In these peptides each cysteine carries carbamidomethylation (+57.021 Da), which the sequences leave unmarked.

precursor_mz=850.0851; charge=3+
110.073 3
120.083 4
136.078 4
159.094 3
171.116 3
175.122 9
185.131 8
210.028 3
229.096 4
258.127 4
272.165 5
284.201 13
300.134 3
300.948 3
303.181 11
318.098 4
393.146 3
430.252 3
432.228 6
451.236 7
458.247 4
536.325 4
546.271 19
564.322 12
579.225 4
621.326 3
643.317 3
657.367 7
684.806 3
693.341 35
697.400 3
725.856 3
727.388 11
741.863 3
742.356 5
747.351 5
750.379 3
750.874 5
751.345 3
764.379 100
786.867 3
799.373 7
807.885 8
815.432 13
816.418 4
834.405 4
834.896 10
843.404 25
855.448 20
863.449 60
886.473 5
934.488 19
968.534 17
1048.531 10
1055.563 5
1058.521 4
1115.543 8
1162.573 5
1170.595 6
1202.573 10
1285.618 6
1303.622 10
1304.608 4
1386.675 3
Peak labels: 175.12 (y1+ +R) | 303.18 (y2+ +Q) | 432.23 (y3+ +E) | 546.27 (y4+ +N) | 693.34 (y5+ +F) | 764.38 (y6+ +A) | 863.45 (y7+ +V) | 934.49 (y8+ +A) | 1048.53 (y9+ +N) | 1162.57 (y10+ +N) | 185.13 (b2+ +LA) | 451.24 (b4+ +EH) | 564.32 (b5+ +L) | 727.39 (b6+ +Y) | 855.45 (b7+ +Q) | 968.53 (b8+ +L) | 1055.56 (b9+ +S) | 1170.60 (b10+ +D) | 1285.62 (b11+ +D) | 643.32 (b11++) | 1386.68 (b12+ +T) | 807.89 (b14++ +NN) | 843.40 (b15++ +A) | 747.35 (y6-NH3+) | 741.86 (b13-H2O++) | 742.36 (b13-NH3++) | 799.37 (b14-NH3++) | 834.41 (b15-H2O++) | 834.90 (b15-NH3++) | 536.33 (a5+) | 171.12 (internal AV) | 229.10 (internal NN) | 300.13 (internal NNA) | 318.10 (internal SDD) | 110.07 (imm. H) | 120.08 (imm. F) | 136.08 (imm. Y)
Candidate sequences:
1) LAEHLYQLSDDTNNAVAFNEQR (confidence 99%)
Mods: none
Precursor error: +13.5 ppm
Explained intensity: 78%
Cleavages seen: 19 of 21
Species: Brochothrix thermosphacta
Precursor neutral mass: 2547.233 Da
Order taken from the database: L1-A2, E3-H4

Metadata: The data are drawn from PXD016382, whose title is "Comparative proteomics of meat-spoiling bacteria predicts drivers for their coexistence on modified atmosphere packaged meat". Experimental condition: material: bacterial cells; medium: meat simulation medium; time: exponential growth phase. For digestion, trypsin was used. Fragment spectra were generated by HCD and measured on Q Exactive HF-X.